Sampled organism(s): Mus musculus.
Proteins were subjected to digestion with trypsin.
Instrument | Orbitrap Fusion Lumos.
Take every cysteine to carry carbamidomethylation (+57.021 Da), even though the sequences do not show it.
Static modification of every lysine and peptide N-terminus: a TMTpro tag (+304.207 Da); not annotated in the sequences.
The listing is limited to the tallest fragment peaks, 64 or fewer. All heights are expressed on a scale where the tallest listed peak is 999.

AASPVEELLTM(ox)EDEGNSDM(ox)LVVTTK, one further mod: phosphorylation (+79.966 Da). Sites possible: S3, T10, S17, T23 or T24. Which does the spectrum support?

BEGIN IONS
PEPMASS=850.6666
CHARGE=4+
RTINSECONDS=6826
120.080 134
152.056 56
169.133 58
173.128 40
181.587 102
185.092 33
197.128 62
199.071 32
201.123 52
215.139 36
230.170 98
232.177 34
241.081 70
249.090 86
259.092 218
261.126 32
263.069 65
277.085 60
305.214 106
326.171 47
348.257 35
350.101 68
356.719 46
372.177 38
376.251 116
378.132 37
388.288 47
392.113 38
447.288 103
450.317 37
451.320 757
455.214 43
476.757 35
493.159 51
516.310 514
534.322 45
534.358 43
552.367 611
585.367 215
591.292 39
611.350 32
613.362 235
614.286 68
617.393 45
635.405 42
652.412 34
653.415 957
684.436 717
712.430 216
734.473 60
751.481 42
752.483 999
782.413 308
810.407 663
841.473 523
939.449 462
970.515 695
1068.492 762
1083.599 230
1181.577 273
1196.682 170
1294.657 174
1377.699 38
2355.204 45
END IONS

The modification is on S3: AAS(ph)PVEELLTM(ox)EDEGNSDM(ox)LVVTTK. For b5+ at 810.407, b6+ at 939.449 and b7+ at 1068.492, S3 gives a match and placement on T10 gives none. Modification at S3 explains b5+ at 810.407, b6+ at 939.449 and b7+ at 1068.492; modification at S17 does not. Looking at y3+ at 653.415, y4+ at 752.483 and b7+ at 1068.492, the match is with S3, not with T23.

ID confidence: firm, 99%
Labelled peaks:
169.133,int(PV-CO)
173.128,int(VT-CO)
197.128,int(PV)
201.123,int(VT)
215.139,int(LT)
241.081,int(EE-H2O)
249.090,int(TM(ox))
259.092,int(EE)
261.126,int(M(ox)L)
263.069,int(DM(ox))
277.085,int(M(ox)E)
305.214,cleaved tag
326.171,int(PVE)
348.257,a1+
350.101,int(SDM(ox))
372.177,int(EEL)
376.251,b1+
378.132,int(TM(ox)E)
392.113,int(M(ox)ED)
447.288,b2+
451.320,y1+
455.214,int(PVEE)
493.159,int(TM(ox)ED)
516.310,b3-H3PO4+
534.358,y2-H2O+
552.367,y2+
613.362,b4-H3PO4+
614.286,b3+
635.405,y3-H2O+
653.415,y3+
712.430,b5-H3PO4+
734.473,y4-H2O+
752.483,y4+
782.413,a5+
810.407,b5+
841.473,b6-H3PO4+
939.449,b6+
970.515,b7-H3PO4+
1068.492,b7+
1083.599,b8-H3PO4+
1181.577,b8+
1196.682,b9-H3PO4+
1294.657,b9+
1377.699,b10-H2O+